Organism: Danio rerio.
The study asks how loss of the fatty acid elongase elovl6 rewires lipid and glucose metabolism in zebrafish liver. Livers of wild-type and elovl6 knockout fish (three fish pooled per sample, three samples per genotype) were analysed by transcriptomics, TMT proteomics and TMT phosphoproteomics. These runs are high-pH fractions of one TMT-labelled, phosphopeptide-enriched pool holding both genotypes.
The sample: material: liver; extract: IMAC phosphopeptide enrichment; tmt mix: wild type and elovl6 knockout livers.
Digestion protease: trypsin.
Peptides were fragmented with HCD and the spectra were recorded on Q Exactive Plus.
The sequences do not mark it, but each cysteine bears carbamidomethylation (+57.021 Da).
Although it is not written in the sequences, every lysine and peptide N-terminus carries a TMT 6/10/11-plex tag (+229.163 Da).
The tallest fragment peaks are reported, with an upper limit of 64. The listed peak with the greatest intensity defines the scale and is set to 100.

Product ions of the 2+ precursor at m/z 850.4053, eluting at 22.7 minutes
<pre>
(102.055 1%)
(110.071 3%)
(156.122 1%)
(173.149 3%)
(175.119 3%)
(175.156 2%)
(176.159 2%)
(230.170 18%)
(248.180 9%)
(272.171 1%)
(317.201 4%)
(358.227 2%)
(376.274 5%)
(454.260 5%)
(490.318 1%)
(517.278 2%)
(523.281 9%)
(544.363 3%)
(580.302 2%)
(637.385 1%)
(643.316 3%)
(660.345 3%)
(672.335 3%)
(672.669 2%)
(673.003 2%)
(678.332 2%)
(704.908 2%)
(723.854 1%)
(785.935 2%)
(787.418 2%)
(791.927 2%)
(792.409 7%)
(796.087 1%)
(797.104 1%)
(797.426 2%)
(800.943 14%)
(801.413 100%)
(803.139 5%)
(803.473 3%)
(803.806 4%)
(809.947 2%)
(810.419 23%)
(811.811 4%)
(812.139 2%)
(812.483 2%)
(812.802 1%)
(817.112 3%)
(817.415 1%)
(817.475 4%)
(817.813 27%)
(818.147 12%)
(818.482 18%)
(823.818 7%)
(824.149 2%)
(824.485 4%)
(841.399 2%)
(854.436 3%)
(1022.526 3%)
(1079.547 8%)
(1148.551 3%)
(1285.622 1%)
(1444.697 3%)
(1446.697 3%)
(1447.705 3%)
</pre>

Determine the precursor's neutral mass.
(m/z − 1.00728) × 2 = 1698.796 Da.

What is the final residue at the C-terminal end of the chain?
K (lysine).

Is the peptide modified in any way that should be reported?
Yes (phosphorylation on S3).

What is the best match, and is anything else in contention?
#1 SHS(ph)GPAGCFNK (very high, 99%)

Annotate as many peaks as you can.
801.41 -> parent-98(2+) | 230.17 -> tag ion | 523.28 -> b3-98 | 1079.55 -> y8 | 376.27 -> y1 | 454.26 -> b2 | 317.20 -> b1 | 1022.53 -> y7 | 643.32 -> y10-98(2+) | 110.07 -> immonium H | 854.44 -> y5 | 841.40 -> parent-18(2+) | 580.30 -> b4-98 | 1285.62 -> y10-98 | 490.32 -> y2 | 637.39 -> y3

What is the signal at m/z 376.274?
The annotation at m/z 376.274 is y1, which stands for the last residue (K), charge 1+.

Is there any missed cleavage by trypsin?
None present.

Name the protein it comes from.
ERBB receptor feedback inhibitor 1a (errfi1a, A3KNJ9), residues 260 to 270.